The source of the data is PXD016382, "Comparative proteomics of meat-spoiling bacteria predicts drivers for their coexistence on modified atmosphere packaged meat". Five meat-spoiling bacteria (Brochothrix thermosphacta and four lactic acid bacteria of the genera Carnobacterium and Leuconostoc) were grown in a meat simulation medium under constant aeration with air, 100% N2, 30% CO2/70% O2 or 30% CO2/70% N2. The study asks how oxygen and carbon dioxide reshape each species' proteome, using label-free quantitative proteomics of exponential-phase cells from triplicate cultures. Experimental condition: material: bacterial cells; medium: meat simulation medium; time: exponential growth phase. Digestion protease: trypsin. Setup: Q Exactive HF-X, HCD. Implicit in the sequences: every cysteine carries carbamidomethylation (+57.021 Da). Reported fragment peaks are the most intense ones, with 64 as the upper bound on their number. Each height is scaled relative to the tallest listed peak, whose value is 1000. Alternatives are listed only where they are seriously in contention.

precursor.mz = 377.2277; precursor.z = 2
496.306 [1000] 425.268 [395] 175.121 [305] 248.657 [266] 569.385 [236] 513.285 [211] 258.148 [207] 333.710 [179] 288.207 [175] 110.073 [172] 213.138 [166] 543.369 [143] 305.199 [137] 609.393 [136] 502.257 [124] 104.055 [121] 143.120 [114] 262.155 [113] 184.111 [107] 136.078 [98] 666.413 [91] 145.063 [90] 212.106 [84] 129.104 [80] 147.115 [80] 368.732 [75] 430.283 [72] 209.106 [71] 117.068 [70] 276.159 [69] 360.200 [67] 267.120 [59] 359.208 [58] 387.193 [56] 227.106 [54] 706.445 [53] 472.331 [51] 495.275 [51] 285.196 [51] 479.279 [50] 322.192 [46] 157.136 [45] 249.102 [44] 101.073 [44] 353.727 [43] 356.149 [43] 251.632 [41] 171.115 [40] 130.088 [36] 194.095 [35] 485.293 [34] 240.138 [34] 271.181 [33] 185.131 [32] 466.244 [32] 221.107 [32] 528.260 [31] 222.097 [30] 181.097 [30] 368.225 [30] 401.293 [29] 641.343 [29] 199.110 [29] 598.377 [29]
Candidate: SGIAHIR (0.99)
PTMs: none; Intensity explained: 57%; Protein's organism: Brochothrix thermosphacta; Residues whose order the peaks leave open: none
Peaks accounted for:
175.121	y1
288.207	y2
425.268	y3
496.306	y4
248.657	y4(2+)
609.393	y5
305.199	y5(2+)
666.413	y6
333.710	y6(2+)
145.063	b2
258.148	b3
466.244	b5
271.181	y2-17
479.279	y4-17
240.138	b3-18
117.068	a2
368.225	precursor-18(2+)
143.120	int GI-28
157.136	int IA-28
171.115	int GI
185.131	int IA
209.106	int AH
322.192	int IAH
110.073	immonium H